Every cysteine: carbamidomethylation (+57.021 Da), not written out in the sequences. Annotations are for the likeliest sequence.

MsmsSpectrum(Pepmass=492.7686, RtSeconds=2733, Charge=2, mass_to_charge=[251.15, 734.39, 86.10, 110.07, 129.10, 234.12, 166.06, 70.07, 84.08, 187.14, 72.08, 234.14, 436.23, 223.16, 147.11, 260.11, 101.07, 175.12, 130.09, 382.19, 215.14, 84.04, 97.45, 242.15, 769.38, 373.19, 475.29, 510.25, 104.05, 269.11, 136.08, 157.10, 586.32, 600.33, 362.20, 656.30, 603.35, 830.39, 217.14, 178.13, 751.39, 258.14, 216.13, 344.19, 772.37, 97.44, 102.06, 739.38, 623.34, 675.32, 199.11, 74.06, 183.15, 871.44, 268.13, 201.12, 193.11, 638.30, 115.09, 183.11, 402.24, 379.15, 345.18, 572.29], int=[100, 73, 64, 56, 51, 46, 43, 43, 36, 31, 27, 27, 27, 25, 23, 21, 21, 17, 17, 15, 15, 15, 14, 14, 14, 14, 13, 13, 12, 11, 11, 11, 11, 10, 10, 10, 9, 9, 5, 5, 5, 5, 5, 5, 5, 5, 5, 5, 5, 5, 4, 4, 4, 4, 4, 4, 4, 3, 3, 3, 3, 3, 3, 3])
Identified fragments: 147.11 (y1 +K), 234.14 (y2 +S), 362.20 (y3 +Q), 475.29 (y4 +L), 603.35 (y5 +Q), 734.39 (y6 +M), 871.44 (y7 +H), 436.23 (y7²⁺), 251.15 (b2 +LH), 382.19 (b3 +M), 510.25 (b4 +Q), 623.34 (b5 +L), 751.39 (b6 +Q), 129.10 (y1-H2O), 130.09 (y1-NH3), 216.13 (y2-H2O), 344.19 (y3-H2O), 345.18 (y3-NH3), 586.32 (y5-NH3), 223.16 (a2), 242.15 (int(QL)), 260.11 (int(MQ)), 269.11 (int(HM)), 373.19 (int(MQL)), 84.04 (Imm-Q-NH3), 84.08 (Imm-K-NH3), 86.10 (Imm-L/I), 101.07 (Imm-Q), 104.05 (Imm-M), 110.07 (Imm-H)
Peptide call: LHMQLQSK (0.99)
PTMs: none
Calculated mass: 983.5222 Da
Precursor mass error: +0.4 ppm
Backbone bonds with an ion: 7 of 7
Source protein: Beta-soluble NSF attachment protein (Napb, P28663)
Protein positions: 71-78
Species: Mus musculus
Order not fixed by the main ion series: none

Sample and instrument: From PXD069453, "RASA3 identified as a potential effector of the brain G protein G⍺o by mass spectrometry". Species: Mus musculus. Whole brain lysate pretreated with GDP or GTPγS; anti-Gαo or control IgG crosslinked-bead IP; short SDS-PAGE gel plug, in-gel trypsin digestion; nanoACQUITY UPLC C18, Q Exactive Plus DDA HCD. Sample conditions: material: whole brain lysate immunoprecipitate; treatment: control IgG IP; extract: gel plug in-gel tryptic digest. The protease used was trypsin. Acquisition details: instrument Q Exactive Plus, fragmentation HCD.